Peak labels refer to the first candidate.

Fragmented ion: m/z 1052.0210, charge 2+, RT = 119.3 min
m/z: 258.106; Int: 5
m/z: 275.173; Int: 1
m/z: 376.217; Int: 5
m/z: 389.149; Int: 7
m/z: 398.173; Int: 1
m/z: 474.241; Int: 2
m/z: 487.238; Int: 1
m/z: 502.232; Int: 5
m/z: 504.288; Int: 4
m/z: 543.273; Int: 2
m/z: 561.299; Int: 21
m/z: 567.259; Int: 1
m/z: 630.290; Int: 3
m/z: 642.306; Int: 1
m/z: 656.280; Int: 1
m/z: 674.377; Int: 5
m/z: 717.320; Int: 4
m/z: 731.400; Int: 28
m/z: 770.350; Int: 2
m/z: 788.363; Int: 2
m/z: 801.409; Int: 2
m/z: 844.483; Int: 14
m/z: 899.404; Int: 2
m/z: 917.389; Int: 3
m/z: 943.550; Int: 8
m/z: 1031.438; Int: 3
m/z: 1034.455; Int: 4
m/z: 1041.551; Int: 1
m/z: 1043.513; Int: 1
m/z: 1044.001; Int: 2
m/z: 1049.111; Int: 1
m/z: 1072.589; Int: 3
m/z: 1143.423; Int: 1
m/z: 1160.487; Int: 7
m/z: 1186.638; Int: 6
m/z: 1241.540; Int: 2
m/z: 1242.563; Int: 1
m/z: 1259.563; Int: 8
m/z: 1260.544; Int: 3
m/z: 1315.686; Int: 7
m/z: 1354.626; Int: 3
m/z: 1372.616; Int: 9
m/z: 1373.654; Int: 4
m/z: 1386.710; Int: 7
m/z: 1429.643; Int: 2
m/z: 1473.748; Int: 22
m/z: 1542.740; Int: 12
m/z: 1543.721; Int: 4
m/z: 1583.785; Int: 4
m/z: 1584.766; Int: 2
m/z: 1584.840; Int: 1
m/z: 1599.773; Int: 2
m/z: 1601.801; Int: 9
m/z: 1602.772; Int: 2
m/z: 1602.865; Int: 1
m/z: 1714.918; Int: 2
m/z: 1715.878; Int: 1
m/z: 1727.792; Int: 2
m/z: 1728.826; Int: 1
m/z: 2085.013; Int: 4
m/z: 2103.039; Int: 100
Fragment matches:
275.173  y2
376.217  y3
561.299  y5
674.377  y6
731.400  y7
844.483  y8
943.550  y9
1072.589  y10
1186.638  y11
1315.686  y12
1386.710  y13
1473.748  y14
1601.801  y15
801.409  y15++
1714.918  y16
258.106  b3
389.149  b4
502.232  b5
630.290  b6
717.320  b7
788.363  b8
917.389  b9
1031.438  b10
1160.487  b11
1259.563  b12
1372.616  b13
1429.643  b14
1542.740  b15
1599.773  b16
1583.785  y15-H2O
1584.766  y15-NH3
770.350  b8-H2O
899.404  b9-H2O
1241.540  b12-H2O
1354.626  b13-H2O
1043.513  parent-NH3++
2103.039  parent
Top candidate: DAAMLQSAENEVLGLGQTQK
P(correct): 99%
Matched intensity: 87%; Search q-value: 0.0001; Residues whose order the peaks leave open: D1-A3, Q19-K20

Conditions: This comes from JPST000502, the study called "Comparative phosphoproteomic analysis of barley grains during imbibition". The study asks how after-ripening, which reduces grain dormancy, changes phosphosignaling in barley embryos during water imbibition. Freshly harvested and after-ripened half-grains were imbibed for 0, 1, 3 and 10 h, and the phosphoproteomes of the dissected embryos were compared. Experimental condition: organism: Hordeum vulgare; strain: Golden Promise; material: embryo; extract: phosphopeptide enrichment (HAMMOC, titania). Peptides were generated by digestion with trypsin. Mass spectrometer used: TripleTOF 5600.